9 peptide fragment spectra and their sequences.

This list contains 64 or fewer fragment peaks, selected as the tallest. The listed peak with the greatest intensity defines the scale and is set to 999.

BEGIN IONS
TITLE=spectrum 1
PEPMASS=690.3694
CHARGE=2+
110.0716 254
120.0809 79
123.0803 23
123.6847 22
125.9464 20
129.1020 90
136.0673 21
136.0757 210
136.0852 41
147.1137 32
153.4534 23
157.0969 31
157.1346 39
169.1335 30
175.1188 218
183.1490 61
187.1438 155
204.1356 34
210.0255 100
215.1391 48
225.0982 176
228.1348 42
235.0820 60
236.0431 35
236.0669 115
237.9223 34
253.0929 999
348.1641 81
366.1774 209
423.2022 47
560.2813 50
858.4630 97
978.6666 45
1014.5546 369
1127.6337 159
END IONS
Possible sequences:
* DHLGVEIVQVDR (high)
Backbone bonds with an ion: 5 of 11
Neutral mass: 1378.724 Da
Peak identities:
110.0716,imm H
129.1020,internal GV-CO
157.0969,internal GV
175.1188,y1
225.0982,a2
228.1348,internal VQ
235.0820,b2-H2O
253.0929,b2
348.1641,b3-H2O
366.1774,b3
423.2022,b4
858.4630,y7
1014.5546,y9
1127.6337,y10

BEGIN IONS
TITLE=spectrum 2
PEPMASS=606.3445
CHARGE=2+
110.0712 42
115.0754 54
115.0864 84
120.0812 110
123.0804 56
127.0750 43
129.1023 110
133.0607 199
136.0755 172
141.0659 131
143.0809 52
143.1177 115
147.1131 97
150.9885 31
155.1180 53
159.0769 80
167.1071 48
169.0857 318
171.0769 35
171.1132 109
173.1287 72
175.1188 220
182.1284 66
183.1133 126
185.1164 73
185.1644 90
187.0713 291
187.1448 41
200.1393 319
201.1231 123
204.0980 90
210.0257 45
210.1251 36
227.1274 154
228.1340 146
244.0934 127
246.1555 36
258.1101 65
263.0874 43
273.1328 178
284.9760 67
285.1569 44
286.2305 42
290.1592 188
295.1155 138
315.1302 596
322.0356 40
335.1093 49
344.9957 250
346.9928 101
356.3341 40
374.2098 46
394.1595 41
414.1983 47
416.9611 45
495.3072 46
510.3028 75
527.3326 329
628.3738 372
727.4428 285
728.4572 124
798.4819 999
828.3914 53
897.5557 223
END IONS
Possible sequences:
* ADQVAVTPALAR (high)
Backbone bonds with an ion: 8 of 11
Neutral mass: 1210.674 Da
Peak identities:
143.1177,internal VA-CO
159.0769,a2
171.1132,internal VA
173.1287,internal VT-CO
175.1188,y1
183.1133,internal VT-H2O
187.0713,b2
200.1393,internal QV-CO
201.1231,internal VT
228.1340,internal QV
244.0934,internal DQ
246.1555,y2
315.1302,b3
414.1983,b4
510.3028,y5-NH3
527.3326,y5
628.3738,y6
727.4428,y7
798.4819,y8
897.5557,y9

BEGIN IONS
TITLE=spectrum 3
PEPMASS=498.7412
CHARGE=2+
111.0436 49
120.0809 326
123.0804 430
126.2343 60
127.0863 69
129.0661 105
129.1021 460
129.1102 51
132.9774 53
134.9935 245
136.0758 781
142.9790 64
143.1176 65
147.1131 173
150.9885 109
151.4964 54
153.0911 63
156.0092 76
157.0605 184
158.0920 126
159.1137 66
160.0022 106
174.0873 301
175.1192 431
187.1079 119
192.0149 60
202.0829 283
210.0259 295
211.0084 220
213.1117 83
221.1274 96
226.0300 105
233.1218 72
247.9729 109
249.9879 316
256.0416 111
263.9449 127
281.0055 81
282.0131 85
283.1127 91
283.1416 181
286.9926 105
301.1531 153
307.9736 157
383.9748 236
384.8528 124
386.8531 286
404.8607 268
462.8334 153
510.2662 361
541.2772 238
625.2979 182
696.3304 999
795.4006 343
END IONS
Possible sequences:
* NSVADFTSR (very high)
Backbone bonds with an ion: 5 of 8
Neutral mass: 995.468 Da
Peak identities:
120.0809,imm F
158.0920,y1-NH3
174.0873,a2
175.1192,y1
202.0829,b2
283.1416,b3-H2O
301.1531,b3
510.2662,y4
625.2979,y5
696.3304,y6
795.4006,y7

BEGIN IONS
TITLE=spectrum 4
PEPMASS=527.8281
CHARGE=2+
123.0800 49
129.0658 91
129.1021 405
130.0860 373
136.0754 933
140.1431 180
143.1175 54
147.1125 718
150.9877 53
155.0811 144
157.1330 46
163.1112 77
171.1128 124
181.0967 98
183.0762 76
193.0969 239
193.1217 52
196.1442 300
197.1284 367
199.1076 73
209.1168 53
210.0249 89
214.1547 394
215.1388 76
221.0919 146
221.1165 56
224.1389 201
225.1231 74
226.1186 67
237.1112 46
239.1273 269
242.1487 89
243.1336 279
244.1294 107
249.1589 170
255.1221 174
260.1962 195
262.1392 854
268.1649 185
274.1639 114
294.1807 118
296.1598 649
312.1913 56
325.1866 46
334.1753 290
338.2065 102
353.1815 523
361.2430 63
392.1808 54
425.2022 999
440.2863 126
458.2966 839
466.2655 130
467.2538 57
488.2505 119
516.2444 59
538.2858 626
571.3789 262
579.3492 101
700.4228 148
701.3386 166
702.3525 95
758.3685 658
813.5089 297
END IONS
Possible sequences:
* QLLEIPTLK (very high)
Backbone bonds with an ion: 7 of 8
Neutral mass: 1053.642 Da
Peak identities:
129.1021,y1-H2O
130.0860,y1-NH3
147.1125,y1
214.1547,a2
224.1389,b2-H2O
225.1231,b2-NH3
242.1487,b2
260.1962,y2
294.1807,internal IPT-H2O
312.1913,internal IPT
338.2065,b3-NH3
361.2430,y3
440.2863,y4-H2O
458.2966,y4
466.2655,b4-H2O
467.2538,b4-NH3
571.3789,y5
579.3492,b5-H2O
700.4228,y6
813.5089,y7

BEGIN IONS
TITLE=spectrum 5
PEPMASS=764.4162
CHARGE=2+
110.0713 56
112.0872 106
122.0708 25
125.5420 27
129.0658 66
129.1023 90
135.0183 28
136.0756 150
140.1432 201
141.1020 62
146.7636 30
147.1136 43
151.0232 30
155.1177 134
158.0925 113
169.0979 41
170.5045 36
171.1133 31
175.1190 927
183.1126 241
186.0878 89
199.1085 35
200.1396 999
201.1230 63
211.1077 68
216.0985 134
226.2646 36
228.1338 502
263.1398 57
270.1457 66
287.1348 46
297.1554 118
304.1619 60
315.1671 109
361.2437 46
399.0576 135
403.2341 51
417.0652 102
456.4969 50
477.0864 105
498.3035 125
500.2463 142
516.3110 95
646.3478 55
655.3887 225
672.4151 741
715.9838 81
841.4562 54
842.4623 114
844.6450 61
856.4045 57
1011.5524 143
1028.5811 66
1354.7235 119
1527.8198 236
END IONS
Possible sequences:
* NLSNAGIADIRVER (very high)
Backbone bonds with an ion: 7 of 13
Neutral mass: 1526.818 Da
Peak identities:
112.0872,imm R-NH3
129.0658,internal AG
158.0925,y1-NH3
171.1133,internal GI
175.1190,y1
183.1126,internal LS-H2O
186.0878,internal NA
200.1396,a2
201.1230,internal LS
211.1077,b2-NH3
228.1338,b2
287.1348,y2-NH3
297.1554,b3-H2O
304.1619,y2
315.1671,b3
403.2341,y3
498.3035,internal IRVE
500.2463,b5
655.3887,y5-NH3
672.4151,y5
841.4562,y7-NH3
1011.5524,y9-NH3
1028.5811,y9
1527.8198,parent

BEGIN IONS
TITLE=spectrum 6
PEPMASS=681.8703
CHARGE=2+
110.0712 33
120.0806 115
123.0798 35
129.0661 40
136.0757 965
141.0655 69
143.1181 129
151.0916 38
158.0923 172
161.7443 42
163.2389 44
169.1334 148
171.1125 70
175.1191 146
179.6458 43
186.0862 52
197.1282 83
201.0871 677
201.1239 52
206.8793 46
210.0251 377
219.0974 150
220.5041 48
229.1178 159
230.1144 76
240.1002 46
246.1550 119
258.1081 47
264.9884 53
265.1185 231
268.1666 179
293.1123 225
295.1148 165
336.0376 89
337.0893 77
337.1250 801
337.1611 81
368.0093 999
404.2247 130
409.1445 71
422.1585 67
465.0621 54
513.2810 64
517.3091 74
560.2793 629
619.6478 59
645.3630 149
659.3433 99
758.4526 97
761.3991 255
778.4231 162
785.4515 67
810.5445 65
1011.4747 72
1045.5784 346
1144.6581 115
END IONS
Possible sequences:
* QEVRPPAPVAVEA (high)
Backbone bonds with an ion: 5 of 12
Neutral mass: 1361.726 Da
Peak identities:
201.0871,y2-H2O
219.0974,y2
230.1144,a2
240.1002,b2-H2O
258.1081,b2
268.1666,internal APV
513.2810,b4
761.3991,b7-NH3
778.4231,b7
1045.5784,b10
1144.6581,b11

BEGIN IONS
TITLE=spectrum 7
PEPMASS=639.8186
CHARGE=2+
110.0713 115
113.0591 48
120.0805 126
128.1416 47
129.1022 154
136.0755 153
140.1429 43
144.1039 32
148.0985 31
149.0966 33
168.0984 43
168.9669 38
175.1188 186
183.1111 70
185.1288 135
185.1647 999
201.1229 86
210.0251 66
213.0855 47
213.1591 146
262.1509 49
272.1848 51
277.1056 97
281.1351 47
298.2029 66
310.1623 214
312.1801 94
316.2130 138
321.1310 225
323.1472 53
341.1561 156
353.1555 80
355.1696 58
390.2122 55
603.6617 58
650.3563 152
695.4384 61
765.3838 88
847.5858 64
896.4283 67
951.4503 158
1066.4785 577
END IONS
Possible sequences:
* VIDGEDLFGASR (very high)
Backbone bonds with an ion: 7 of 11
Neutral mass: 1277.623 Da
Peak identities:
120.0805,imm F
175.1188,y1
185.1647,a2
213.1591,b2
262.1509,y2
390.2122,y4
650.3563,y6
765.3838,y7
951.4503,y9
1066.4785,y10

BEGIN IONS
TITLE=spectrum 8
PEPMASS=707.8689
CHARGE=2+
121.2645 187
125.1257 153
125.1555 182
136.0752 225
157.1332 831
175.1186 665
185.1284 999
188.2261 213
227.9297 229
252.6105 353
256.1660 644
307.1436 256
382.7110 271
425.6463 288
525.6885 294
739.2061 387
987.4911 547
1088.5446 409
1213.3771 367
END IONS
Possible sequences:
* ALAATGDSQQTPVR (high)
Backbone bonds with an ion: 5 of 13
Neutral mass: 1413.723 Da
Peak identities:
157.1332,a2
175.1186,y1
185.1284,b2
256.1660,b3
987.4911,y9
1088.5446,y10

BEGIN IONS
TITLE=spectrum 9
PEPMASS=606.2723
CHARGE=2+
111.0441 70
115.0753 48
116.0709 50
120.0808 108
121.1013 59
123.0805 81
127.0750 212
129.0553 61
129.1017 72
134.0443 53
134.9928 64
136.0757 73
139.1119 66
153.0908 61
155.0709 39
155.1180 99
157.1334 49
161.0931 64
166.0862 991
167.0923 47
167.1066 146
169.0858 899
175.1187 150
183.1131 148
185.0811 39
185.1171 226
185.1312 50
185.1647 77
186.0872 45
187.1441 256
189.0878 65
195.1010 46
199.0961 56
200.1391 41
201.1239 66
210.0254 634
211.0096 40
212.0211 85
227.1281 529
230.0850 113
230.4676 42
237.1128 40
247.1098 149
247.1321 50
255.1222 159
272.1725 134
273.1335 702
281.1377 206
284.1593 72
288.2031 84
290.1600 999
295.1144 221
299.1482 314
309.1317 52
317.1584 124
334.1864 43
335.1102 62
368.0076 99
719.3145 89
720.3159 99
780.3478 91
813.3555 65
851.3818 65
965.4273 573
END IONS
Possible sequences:
* VM(ox)NADRFDLD (high)
Backbone bonds with an ion: 5 of 9
Neutral mass: 1210.530 Da
Peak identities:
120.0808,imm F
134.0443,y1
183.1131,b2-CH4SO
247.1098,b2
247.1321,y2
780.3478,y6
851.3818,y7

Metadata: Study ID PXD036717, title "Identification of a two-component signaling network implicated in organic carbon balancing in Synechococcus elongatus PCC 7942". This one is from Synechococcus elongatus PCC 7942 = FACHB-805. The study looks for two-component signaling proteins in Synechococcus elongatus PCC 7942 that may sense sugar or energy status, using a strain engineered to export sucrose (CscB-SPS). Proximity labeling with APEX2 fused to RpaA, CikB, ManS or NblS mapped the protein interactors of each factor against the parent strain without the fusion. The runs here are combined search outputs for each bait-versus-control comparison. Protease for the digest: trypsin. Spectra were acquired on Q Exactive. Where isotope peaks gave a fragment's charge, it was converted to its singly charged m/z.